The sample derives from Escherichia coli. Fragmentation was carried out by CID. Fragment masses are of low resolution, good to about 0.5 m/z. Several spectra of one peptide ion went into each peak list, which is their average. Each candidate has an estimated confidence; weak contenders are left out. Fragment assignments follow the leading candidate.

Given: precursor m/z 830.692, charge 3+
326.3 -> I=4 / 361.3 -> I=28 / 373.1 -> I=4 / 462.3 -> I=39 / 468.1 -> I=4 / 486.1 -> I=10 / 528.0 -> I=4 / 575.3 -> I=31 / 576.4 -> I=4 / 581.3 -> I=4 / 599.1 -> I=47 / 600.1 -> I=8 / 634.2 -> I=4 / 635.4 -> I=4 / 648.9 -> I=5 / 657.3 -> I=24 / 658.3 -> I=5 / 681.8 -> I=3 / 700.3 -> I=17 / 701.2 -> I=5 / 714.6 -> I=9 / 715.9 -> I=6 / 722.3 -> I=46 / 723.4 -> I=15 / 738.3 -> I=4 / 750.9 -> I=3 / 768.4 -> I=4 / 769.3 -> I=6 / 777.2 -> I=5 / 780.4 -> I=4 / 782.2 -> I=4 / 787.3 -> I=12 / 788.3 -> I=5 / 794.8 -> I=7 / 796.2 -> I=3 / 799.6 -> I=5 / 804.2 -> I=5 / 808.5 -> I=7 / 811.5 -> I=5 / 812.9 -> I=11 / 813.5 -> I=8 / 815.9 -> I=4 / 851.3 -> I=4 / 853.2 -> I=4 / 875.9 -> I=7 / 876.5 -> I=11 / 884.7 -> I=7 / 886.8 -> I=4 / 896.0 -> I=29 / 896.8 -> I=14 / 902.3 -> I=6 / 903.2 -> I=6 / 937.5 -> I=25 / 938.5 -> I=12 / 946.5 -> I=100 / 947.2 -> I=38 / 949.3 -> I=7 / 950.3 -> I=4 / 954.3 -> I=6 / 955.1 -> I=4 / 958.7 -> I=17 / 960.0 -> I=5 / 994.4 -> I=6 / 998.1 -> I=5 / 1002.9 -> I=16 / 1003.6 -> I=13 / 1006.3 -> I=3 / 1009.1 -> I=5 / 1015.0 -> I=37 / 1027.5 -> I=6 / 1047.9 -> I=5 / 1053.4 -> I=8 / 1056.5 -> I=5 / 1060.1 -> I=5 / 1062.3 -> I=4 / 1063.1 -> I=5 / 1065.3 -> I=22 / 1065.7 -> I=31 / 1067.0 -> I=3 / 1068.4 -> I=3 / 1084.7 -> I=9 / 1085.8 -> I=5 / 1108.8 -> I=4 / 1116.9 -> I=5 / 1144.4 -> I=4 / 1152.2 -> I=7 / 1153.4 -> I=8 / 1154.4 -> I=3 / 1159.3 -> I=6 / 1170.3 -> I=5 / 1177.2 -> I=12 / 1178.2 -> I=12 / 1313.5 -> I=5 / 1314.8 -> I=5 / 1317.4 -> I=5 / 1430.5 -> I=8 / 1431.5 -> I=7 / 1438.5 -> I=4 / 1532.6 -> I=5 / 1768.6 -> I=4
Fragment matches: 361.3 (y3 +GER) | 462.3 (y4 +T) | 575.3 (y5 +I) | 722.3 (y6 +F) | 851.3 (y7 +E) | 1053.4 (y9 +DS) | 1313.5 (y11 +PY) | 657.3 (y11²⁺) | 714.6 (y12²⁺ +D) | 794.8 (y13²⁺ +C[Carbamidomethyl]) | 896.0 (y15²⁺ +SD) | 946.5 (y16²⁺ +T) | 1002.9 (y17²⁺ +I) | 1116.9 (y19²⁺ +DL) | 373.1 (b4) | 486.1 (b5 +L) | 599.1 (b6 +I) | 700.3 (b7 +T) | 787.3 (b8 +S) | 902.3 (b9 +D) | 1062.3 (b10 +C[Carbamidomethyl]) | 1177.2 (b11 +D) | 1768.6 (b16) | 958.7 (b17²⁺ +F) | 1015.0 (b18²⁺ +I) | 1065.7 (b19²⁺ +T) | 937.5 (y16-H2O²⁺) | 468.1 (b5-H2O) | 769.3 (b8-H2O) | 576.4 (y5 iso1) | 600.1 (b6 iso1) | 701.2 (b7 iso1) | 723.4 (y6 iso1) | 788.3 (b8 iso1)
Sequence: DAADLITSDC[Carbamidomethyl]DPYDSEFITGER
Estimated confidence: 99%
Could also be: -
Organism: Escherichia coli